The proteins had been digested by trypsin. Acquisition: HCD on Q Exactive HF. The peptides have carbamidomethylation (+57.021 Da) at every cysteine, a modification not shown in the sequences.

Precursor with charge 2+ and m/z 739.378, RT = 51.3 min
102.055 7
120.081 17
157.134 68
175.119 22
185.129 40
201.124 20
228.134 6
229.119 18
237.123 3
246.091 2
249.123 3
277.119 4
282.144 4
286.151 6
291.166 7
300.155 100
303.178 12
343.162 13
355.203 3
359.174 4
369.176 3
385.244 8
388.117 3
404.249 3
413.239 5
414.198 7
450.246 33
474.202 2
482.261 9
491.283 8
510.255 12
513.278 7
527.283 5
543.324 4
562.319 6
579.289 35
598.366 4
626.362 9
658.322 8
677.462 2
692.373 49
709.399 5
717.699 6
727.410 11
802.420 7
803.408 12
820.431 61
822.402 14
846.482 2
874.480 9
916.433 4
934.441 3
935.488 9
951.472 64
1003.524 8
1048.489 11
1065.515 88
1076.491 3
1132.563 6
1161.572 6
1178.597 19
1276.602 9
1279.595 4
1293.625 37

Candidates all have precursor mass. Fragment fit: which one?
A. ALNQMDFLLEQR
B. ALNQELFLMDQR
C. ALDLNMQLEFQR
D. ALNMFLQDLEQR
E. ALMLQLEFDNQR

Option C, ALDLNMQLEFQR.

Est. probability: 99%
Peak annotations: 102.06: Imm-E; 120.08: Imm-F; 157.13: a2; 175.12: y1; 185.13: b2; 201.12: internal LD-28; 228.13: internal LN; 229.12: internal LD; 246.09: internal NM; 249.12: internal EF-28; 277.12: internal EF; 282.14: b3-18; 286.15: y2-17; 300.16: b3; 303.18: y2; 343.16: internal DLN; 359.17: internal LNM; 385.24: a4; 413.24: b4; 450.25: y3; 474.20: internal DLNM; 510.26: b5-17; 527.28: b5; 579.29: y4; 658.32: b6; 692.37: y5; 802.42: y6-18; 803.41: y6-17; 820.43: y6; 934.44: y7-17; 951.47: y7; 1048.49: y8-17; 1065.52: y8; 1161.57: y9-17; 1178.60: y9; 1276.60: y10-17; 1293.63: y10